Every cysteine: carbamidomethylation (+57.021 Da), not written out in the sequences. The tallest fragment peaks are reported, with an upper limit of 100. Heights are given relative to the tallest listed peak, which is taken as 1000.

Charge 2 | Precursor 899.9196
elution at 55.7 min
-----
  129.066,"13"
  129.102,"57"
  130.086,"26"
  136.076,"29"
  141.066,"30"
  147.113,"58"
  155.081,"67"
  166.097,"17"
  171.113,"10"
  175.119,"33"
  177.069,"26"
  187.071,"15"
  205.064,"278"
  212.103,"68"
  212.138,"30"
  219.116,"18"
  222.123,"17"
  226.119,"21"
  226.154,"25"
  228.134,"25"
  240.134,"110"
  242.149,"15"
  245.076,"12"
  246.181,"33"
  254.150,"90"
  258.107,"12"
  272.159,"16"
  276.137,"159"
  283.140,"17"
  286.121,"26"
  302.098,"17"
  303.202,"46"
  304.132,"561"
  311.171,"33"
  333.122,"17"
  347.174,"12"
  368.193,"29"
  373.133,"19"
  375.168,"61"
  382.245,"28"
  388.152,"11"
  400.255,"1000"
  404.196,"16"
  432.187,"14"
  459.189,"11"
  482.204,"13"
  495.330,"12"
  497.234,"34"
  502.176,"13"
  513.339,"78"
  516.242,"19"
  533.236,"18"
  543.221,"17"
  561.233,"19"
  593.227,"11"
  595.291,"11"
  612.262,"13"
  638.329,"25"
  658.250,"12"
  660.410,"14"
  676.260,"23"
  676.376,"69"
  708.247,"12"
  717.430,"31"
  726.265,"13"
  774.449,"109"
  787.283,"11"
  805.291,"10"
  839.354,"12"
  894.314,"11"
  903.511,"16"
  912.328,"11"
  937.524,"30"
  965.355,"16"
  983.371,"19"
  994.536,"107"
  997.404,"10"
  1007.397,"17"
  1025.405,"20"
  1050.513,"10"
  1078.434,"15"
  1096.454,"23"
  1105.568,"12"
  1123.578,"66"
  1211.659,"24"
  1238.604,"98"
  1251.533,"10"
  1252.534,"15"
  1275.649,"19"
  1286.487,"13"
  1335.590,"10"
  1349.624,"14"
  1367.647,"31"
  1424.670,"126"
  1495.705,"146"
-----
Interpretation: M(+15.99)GVAGEDEGYGGFIPGVK
Est. probability: 99%
PTMs: oxidation on M1 | Chemical formula: C79H119N19O27S | Monoisotopic mass: 1797.8244 Da | Precursor mass error: +0.2 ppm | Explained intensity: 83% | Bond coverage: 15 of 17 | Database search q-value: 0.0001 | Precursor neutral mass: 1797.825 Da | Order not shown by the fragments: M1-G2, G9-Y10
Assigned peaks: internal-AG 129.066 | y1-H2O 129.102 | y1-NH3 130.086 | imm. Y 136.076 | b2-CH4SO 141.066 | y1 147.113 | internal-PG 155.081 | internal-VA 171.113 | a2 177.069 | internal-GE 187.071 | b2 205.064 | internal-GVA 228.134 | b3-CH4SO 240.134 | internal-ED 245.076 | y2 246.181 | internal-PGV 254.150 | internal-AGE 258.107 | a3 276.137 | b3-H2O 286.121 | internal-GED 302.098 | y3 303.202 | b3 304.132 | b4-CH4SO 311.171 | a4 347.174 | b5-CH4SO 368.193 | internal-AGED 373.133 | b4 375.168 | y4-H2O 382.245 | y4 400.255 | a5 404.196 | b5 432.187 | b6-CH4SO 497.234 | y5 513.339 | a6 533.236 | b6-H2O 543.221 | b6 561.233 | b7-CH4SO 612.262 | b7-H2O 658.250 | y6 660.410 | b7 676.260 | y7 717.430 | y8 774.449 | y10 994.536 | y11-H2O 1105.568 | y11 1123.578 | y12 1238.604 | b13 1286.487 | b14-CH4SO 1335.590 | y13-H2O 1349.624 | y13 1367.647 | y14 1424.670 | y15 1495.705

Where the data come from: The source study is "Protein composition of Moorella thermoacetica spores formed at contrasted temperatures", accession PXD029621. Sample species: Moorella thermoacetica ATCC 39073. Experimental condition: strain: ATCC 39073; material: spores; treatment: sporulation at 55 °C; medium: meat liver agar; extract: total spore protein extract. Peptides were generated by digestion with trypsin. Instrument: Exactive Plus (fragmentation by HCD).